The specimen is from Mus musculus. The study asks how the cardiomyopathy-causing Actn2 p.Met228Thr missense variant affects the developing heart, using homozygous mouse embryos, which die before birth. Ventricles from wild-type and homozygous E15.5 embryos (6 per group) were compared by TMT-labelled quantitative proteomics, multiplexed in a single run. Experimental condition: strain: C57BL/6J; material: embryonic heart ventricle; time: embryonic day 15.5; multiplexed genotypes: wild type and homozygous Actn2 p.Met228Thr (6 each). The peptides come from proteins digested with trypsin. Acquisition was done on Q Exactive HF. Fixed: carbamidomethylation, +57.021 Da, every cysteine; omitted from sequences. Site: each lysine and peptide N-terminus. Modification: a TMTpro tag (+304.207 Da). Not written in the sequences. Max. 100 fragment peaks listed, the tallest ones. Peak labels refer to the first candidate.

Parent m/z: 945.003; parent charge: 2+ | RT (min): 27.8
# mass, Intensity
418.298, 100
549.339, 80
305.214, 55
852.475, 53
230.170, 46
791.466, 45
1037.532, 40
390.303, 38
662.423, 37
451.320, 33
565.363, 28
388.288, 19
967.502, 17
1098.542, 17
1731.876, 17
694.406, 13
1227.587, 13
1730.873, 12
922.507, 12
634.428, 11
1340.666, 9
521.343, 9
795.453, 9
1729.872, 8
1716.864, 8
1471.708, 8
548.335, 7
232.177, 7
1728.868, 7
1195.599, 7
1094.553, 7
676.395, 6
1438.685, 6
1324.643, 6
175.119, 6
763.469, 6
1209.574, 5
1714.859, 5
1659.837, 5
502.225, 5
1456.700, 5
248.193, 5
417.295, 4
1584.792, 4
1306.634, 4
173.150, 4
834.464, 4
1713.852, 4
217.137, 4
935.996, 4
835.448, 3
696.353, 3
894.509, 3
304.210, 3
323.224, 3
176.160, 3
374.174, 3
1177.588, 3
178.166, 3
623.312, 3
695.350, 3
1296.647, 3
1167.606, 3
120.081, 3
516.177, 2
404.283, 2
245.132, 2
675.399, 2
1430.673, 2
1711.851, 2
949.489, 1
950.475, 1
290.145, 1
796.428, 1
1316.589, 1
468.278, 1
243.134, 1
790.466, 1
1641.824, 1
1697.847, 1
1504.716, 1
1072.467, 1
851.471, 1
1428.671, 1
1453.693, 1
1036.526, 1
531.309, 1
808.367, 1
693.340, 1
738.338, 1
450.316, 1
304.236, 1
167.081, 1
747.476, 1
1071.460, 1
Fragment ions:
451.320  y_1 +K
565.363  y_2 +N
694.406  y_3 +E
795.453  y_4 +T
852.475  y_5 +G
967.502  y_6 +D
1098.542  y_7 +M
1227.587  y_8 +E
1340.666  y_9 +I
1471.708  y_10 +M
418.298  b_1 +L
549.339  b_2 +M
662.423  b_3 +I
791.466  b_4 +E
922.507  b_5 +M
1037.532  b_6 +D
1094.553  b_7 +G
1195.599  b_8 +T
1324.643  b_9 +E
1438.685  b_10 +N
548.335  y_2-NH3
676.395  y_3-H2O
834.464  y_5-H2O
835.448  y_5-NH3
949.489  y_6-H2O
950.475  y_6-NH3
1209.574  y_8-H2O
1453.693  y_10-H2O
1177.588  b_8-H2O
1306.634  b_9-H2O
390.303  a_1
521.343  a_2
634.428  a_3
763.469  a_4
894.509  a_5
1167.606  a_8
1296.647  a_9
935.996  precursor-H2O²⁺
217.137  int. MI-CO
243.134  int. IE
245.132  int. MI
374.174  int. MIE
305.214  intact tag
Putative peptide: LMIEMDGTENK
Probability correct: 99%
Modified residues: only the fixed ones
Calculated monoisotopic mass: 1887.9931 Da
Bonds covered: 10 of 10
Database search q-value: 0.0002
Measured neutral mass: 1887.991 Da
Residues the ladder does not order: none